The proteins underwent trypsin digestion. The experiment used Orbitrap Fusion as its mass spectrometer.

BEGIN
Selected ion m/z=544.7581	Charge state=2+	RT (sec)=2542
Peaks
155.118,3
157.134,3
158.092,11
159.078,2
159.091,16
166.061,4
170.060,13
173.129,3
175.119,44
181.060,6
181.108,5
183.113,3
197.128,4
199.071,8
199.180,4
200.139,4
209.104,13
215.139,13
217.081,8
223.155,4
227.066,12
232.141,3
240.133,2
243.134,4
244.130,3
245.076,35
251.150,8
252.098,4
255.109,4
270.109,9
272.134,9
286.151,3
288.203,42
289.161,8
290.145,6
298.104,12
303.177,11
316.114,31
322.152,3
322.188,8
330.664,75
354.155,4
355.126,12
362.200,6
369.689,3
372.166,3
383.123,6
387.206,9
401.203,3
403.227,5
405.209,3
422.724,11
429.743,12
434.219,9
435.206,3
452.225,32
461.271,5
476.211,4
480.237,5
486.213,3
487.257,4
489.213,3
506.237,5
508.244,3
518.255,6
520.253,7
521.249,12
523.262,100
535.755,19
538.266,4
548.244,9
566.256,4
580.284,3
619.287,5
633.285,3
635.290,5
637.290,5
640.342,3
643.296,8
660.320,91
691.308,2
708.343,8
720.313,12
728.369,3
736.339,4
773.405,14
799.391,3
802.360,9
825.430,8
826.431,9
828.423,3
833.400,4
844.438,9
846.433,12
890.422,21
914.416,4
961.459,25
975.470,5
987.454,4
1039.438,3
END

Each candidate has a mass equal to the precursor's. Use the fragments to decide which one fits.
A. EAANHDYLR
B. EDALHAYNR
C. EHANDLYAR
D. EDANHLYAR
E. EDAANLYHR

B

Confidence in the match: confident
Matched peaks: 158.092 [y1-NH3], 175.119 [y1], 181.108 [int(HA-CO)], 209.104 [int(HA)], 217.081 [a2], 223.155 [int(LH-CO)], 227.066 [b2-H2O], 245.076 [b2], 251.150 [int(LH)], 272.134 [y2-NH3], 289.161 [y2], 298.104 [b3-H2O], 316.114 [b3], 322.152 [y5-NH3(2+)], 322.188 [int(ALH)], 330.664 [y5(2+)], 372.166 [int(HAY)], 387.206 [y6(2+)], 422.724 [y7(2+)], 452.225 [y3], 480.237 [y8(2+)], 506.237 [y4-NH3], 523.262 [y4], 535.755 [precursor-H2O(2+)], 548.244 [b5-H2O], 566.256 [b5], 619.287 [b6-H2O], 637.290 [b6], 643.296 [y5-NH3], 660.320 [y5], 773.405 [y6], 844.438 [y7]